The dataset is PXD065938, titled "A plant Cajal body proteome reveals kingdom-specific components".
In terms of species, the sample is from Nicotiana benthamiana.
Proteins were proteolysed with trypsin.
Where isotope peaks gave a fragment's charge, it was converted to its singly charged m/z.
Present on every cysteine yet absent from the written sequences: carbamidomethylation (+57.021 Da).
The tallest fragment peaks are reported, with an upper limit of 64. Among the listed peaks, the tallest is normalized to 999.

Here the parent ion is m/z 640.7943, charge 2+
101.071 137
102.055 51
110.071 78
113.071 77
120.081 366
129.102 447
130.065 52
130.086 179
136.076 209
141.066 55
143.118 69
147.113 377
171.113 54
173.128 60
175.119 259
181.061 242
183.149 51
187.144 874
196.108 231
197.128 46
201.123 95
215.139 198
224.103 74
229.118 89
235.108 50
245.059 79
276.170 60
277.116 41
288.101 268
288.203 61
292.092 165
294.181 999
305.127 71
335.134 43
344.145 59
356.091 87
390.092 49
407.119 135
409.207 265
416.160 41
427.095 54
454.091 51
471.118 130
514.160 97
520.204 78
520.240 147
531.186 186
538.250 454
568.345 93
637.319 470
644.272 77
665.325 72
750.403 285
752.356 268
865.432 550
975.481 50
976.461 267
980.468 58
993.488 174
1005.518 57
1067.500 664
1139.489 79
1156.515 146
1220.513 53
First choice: (+26)-NM(ox)QDLVEDFK
Probability correct: 90%
PTMs: an acetaldehyde adduct on the N-terminus and oxidation on M2
Monoisotopic mass: 1279.5755 Da
Bond coverage: 9 of 9
Source protein: Keratin, type II cytoskeletal 5 (KRT5, P13647)
Protein positions: 246-255
Order taken from the database: none
Annotated peaks: 101.071 = immonium Q | 102.055 = immonium E | 113.071 = a1 | 120.081 = immonium F | 129.102 = y1-H2O | 130.086 = y1-NH3 | 141.066 = b1 | 147.113 = y1 | 201.123 = int(DL-CO) | 224.103 = b2-CH4SO | 229.118 = int(DL) | 276.170 = y2-H2O | 288.101 = b2 | 294.181 = y2 | 344.145 = int(VED) | 409.207 = y3 | 416.160 = b3 | 514.160 = b4-NH3 | 520.240 = y4-H2O | 531.186 = b4 | 538.250 = y4 | 637.319 = y5 | 644.272 = b5 | 750.403 = y6 | 865.432 = y7 | 975.481 = y8-H2O | 976.461 = y8-NH3 | 993.488 = y8